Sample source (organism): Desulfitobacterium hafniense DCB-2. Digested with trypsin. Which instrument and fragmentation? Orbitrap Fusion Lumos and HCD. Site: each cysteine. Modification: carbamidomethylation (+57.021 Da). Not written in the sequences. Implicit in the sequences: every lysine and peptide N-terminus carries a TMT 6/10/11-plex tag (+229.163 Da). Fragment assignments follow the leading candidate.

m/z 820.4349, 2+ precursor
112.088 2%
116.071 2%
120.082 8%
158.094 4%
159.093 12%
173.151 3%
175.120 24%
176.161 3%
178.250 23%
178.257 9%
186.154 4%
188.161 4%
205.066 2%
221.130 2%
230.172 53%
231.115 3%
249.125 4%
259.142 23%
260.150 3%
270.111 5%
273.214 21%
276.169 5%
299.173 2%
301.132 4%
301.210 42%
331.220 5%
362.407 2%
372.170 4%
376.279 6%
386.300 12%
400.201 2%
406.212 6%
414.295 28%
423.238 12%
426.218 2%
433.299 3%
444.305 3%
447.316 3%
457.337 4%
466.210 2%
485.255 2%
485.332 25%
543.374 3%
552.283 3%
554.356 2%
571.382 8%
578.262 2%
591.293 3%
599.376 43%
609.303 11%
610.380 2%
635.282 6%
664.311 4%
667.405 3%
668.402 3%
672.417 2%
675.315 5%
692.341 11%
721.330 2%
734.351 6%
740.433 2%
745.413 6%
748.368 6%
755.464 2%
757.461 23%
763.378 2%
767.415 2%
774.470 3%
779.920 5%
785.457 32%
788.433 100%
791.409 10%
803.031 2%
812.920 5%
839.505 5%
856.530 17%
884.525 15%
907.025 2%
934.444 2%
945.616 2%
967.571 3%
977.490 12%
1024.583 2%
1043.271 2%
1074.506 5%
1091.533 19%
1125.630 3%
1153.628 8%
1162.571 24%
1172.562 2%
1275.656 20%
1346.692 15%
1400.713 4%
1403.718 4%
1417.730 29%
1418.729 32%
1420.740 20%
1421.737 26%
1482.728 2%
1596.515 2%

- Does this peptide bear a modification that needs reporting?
  Yes, the peptide has oxidation on M7.

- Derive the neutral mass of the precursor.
  It is 1638.855 Da, since (m/z − 1.00728) × 2 gives that value.

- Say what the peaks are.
  175.120 = y1 +R; 276.169 = y2 +T; 423.238 = y3 +F; 552.283 = y4 +E; 609.303 = y5 +G; 301.210 = b1 +A; 414.295 = b2 +L; 485.332 = b3 +A; 599.376 = b4 +N; 785.457 = b5 +W; 884.525 = b6 +V; 158.094 = y1-17; 259.142 = y2-17; 406.212 = y3-17; 591.293 = y5-18; 692.341 = y6-64; 791.409 = y7-64; 977.490 = y8-64; 1091.533 = y9-64; 1162.571 = y10-64; 1275.656 = y11-64; 1024.583 = b8-64; 1153.628 = b9-64; 1346.692 = b10-18; 273.214 = a1; 386.300 = a2; 457.337 = a3; 571.382 = a4; 757.461 = a5; 856.530 = a6; 788.433 = precursor-64(2+); 299.173 = internal LAN; 372.170 = internal ANW; 400.201 = internal NWV; 485.255 = internal LANW; 112.088 = immonium R-17; 120.082 = immonium F; 159.093 = immonium W; 230.172 = whole tag

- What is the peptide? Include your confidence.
  ALANWVM(+15.99)GEFTR (very high)

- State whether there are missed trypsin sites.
  No site was missed.

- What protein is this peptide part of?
  Aspartyl/glutamyl-tRNA(Asn/Gln) amidotransferase subunit B (gatB, B8FP47), residues 348 to 359.